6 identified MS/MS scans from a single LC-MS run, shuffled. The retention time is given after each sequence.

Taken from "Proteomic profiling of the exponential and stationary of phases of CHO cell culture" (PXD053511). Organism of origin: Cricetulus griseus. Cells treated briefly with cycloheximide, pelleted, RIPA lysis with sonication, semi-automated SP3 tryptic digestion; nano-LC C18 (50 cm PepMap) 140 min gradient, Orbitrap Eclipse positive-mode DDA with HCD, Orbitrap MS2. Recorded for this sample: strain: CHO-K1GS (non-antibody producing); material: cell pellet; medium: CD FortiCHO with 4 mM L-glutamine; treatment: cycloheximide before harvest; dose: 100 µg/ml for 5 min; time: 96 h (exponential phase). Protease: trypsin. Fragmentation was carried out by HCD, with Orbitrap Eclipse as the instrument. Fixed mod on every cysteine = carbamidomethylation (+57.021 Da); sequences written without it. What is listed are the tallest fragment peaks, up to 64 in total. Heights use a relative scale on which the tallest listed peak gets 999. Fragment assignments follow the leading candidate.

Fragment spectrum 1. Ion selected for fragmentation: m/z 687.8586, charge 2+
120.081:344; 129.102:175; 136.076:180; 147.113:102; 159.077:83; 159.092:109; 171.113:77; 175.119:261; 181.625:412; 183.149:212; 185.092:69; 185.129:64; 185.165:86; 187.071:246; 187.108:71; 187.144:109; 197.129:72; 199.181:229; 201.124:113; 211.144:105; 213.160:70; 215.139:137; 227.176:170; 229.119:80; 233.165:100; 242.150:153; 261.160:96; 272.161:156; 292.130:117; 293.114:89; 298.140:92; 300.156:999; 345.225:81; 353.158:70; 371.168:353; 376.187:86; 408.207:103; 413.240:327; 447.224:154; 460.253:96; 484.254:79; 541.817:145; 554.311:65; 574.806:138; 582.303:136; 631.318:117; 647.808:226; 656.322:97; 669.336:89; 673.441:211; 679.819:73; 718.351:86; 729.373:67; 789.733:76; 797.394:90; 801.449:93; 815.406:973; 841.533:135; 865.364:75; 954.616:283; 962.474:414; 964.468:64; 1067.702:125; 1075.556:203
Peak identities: 371.168 y3 +HSQ; 484.254 y4 +I; 631.318 y5 +F; 718.351 y6 +S; 815.406 y7 +P; 408.207 y7++; 962.474 y8 +F; 1075.556 y9 +L; 187.071 b2 +DA; 300.156 b3 +I; 413.240 b4 +L; 353.158 y3-H2O; 797.394 y7-H2O; 159.077 a2; 272.161 a3; 185.092 int. PS; 185.129 int. AI; 199.181 int. IL-CO; 227.176 int. IL; 233.165 int. LF-CO; 261.160 int. LF; 582.303 int. PSFIH; 669.336 int. PSFIHS; 120.081 imm F
Proposed peptide: DAILFPSFIHSQ - 95%
RT (min): 99.2

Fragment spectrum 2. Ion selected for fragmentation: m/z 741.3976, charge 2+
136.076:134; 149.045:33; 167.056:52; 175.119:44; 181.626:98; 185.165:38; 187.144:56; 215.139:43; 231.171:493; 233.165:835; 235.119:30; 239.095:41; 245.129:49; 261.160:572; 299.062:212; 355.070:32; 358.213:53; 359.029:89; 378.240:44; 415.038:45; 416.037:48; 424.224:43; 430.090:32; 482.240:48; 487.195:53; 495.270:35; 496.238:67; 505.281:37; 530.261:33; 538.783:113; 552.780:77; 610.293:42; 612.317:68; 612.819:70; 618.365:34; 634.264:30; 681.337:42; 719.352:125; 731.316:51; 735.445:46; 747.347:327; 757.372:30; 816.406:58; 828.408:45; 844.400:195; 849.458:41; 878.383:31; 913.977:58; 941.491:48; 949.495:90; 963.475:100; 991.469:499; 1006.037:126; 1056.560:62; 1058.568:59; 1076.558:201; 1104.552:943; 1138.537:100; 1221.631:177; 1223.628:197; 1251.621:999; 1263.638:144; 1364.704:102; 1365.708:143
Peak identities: 231.171 y2 +LV; 378.240 y3 +F; 735.445 y6 +PFI; 1058.568 y9 +ADH; 1221.631 y10 +Y; 261.160 b2 +LF; 424.224 b3 +Y; 610.293 b5 +AD; 747.347 b6 +H; 844.400 b7 +P; 991.469 b8 +F; 496.238 b8++; 1104.552 b9 +I; 552.780 b9++; 1251.621 b10 +F; 1364.704 b11 +L; 233.165 a2; 719.352 a6; 816.406 a7; 963.475 a8; 1076.558 a9; 1223.628 a10; 235.119 int. HP; 245.129 int. PF; 358.213 int. PFI; 487.195 int. YADH; 495.270 int. HPFI; 505.281 int. PFIF; 618.365 int. PFIFL; 136.076 imm Y; 1365.708 b11 isotope
Proposed peptide: LFYADHPFIFLV - 99%
RT (min): 115.6

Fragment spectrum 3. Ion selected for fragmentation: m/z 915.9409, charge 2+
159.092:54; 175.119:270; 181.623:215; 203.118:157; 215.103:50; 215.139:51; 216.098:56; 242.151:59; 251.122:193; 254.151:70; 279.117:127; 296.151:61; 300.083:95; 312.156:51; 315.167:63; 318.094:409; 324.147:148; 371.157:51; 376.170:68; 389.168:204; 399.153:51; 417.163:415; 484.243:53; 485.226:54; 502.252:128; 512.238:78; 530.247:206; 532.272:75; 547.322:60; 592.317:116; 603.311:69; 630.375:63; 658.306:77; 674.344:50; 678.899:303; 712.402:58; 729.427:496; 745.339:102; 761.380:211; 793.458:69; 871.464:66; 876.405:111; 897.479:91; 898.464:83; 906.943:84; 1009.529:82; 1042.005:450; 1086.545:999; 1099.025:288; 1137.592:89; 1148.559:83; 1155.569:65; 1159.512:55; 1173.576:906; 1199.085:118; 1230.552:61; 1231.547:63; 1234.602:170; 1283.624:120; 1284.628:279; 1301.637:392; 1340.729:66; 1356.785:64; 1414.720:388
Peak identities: 376.170 y3 +DEL; 532.272 y4 +R; 603.311 y5 +A; 674.344 y6 +A; 761.380 y7 +S; 876.405 y8 +D; 1086.545 y10 +PL; 1173.576 y11 +S; 1301.637 y12 +Q; 1414.720 y13 +L; 318.094 b3 +N[+0.9840]SD; 417.163 b4 +V; 530.247 b5 +L; 658.306 b6 +Q; 745.339 b7 +S; 1155.569 y11-H2O; 1283.624 y12-H2O; 300.083 b3-H2O; 399.153 b4-H2O; 512.238 b5-H2O; 389.168 a4; 502.252 a5; 906.943 parent-H2O++; 215.103 int. DV; 216.098 int. QS; 242.151 int. LQ; 484.243 int. PLDSA
Proposed peptide: N[+0.9840]SDVLQSPLDSAARDEL - 95%
RT (min): 90.1

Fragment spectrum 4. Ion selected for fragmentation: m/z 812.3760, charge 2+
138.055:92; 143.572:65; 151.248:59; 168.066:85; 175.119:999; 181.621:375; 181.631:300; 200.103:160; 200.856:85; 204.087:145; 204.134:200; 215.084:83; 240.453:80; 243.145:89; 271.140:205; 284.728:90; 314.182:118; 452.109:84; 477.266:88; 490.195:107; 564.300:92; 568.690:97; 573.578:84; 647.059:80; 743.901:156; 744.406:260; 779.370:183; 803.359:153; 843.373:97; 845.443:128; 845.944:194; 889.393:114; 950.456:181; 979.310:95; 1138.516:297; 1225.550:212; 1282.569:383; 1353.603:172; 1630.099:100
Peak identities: 204.134 y2 +GK; 477.266 y5 +SSV; 564.300 y6 +S; 950.456 y10; 1138.516 y12 +GM; 1225.550 y13 +S; 1282.569 y14 +G; 1353.603 y15 +A; 200.103 b3 +AAG; 271.140 b4 +A; 243.145 a4; 803.359 parent-H2O++
Proposed peptide: AAGAAGSGMGNNTSSSVGK - 99%
RT (min): 19.8

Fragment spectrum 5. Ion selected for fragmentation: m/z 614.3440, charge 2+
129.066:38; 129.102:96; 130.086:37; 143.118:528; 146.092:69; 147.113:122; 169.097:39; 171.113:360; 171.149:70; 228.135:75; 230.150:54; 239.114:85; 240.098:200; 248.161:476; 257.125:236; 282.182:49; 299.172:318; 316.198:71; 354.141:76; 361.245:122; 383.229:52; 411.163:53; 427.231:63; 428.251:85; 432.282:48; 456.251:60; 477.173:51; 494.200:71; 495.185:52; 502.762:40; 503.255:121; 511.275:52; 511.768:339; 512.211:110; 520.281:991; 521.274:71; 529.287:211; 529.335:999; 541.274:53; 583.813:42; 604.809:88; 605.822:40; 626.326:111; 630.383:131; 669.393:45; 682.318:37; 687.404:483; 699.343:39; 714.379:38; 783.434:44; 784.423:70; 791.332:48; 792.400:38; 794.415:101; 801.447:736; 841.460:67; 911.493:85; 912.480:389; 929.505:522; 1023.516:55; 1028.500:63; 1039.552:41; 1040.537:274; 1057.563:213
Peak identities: 147.113 y1 +K; 248.161 y2 +T; 361.245 y3 +I; 432.282 y4 +A; 529.335 y5 +P; 630.383 y6 +T; 687.404 y7 +G; 801.447 y8 +N; 929.505 y9 +Q; 1057.563 y10 +Q; 529.287 y10++; 171.113 b2 +AV; 299.172 b3 +Q; 427.231 b4 +Q; 541.274 b5 +N; 699.343 b7 +GT; 129.102 y1-H2O; 130.086 y1-NH3; 230.150 y2-H2O; 669.393 y7-H2O; 783.434 y8-H2O; 784.423 y8-NH3; 911.493 y9-H2O; 912.480 y9-NH3; 456.251 y9-H2O++; 1039.552 y10-H2O; 1040.537 y10-NH3; 520.281 y10-H2O++; 682.318 b7-NH3; 143.118 a2; 605.822 parent-NH3++; 169.097 int. PA; 228.135 int. VQ; 257.125 int. QQ; 282.182 int. PAI; 383.229 int. TPAI
Proposed peptide: AVQQNGTPAITK - 90%
RT (min): 23.4

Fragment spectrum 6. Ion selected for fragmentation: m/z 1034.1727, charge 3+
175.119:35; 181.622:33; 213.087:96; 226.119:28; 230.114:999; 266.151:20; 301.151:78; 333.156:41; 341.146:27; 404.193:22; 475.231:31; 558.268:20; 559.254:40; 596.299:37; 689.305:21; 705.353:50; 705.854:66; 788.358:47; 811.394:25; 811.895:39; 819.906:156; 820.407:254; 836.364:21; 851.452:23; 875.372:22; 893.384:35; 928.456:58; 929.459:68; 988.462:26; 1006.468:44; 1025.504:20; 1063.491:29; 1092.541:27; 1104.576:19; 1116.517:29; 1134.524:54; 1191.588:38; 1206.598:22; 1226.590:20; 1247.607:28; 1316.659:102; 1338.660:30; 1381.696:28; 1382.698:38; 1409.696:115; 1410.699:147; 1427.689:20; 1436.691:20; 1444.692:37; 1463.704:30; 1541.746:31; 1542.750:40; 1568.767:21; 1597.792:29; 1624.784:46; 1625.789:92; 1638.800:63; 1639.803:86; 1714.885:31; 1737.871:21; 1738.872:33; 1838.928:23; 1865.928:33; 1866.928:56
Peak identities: 230.114 y2 +PN; 301.151 y3 +A; 788.358 y8; 1226.590 y12; 1444.692 y14 +AF; 1541.746 y15 +P; 1638.800 y16 +P; 819.906 y16++; 333.156 b3 +FGQ; 404.193 b4 +A; 475.231 b5 +A; 836.364 b8 +TME; 893.384 b9 +G; 1006.468 b10 +I; 1063.491 b11 +G; 1134.524 b12 +A; 1247.607 b13 +I; 213.087 y2-NH3; 811.394 y16-NH3++; 558.268 b6-H2O; 559.254 b6-NH3; 689.305 b7-H2O; 875.372 b9-H2O; 988.462 b10-H2O; 1116.517 b12-H2O; 226.119 int. APG; 266.151 int. PPA; 341.146 int. PGAD; 811.895 y16-NH3++ isotope; 820.407 y16++ isotope; 1542.750 y15 isotope; 1639.803 y16 isotope
Proposed peptide: FGQAATMEGIGAIGGTPPAFNRPAPGADFAPN - 99%
RT (min): 92.2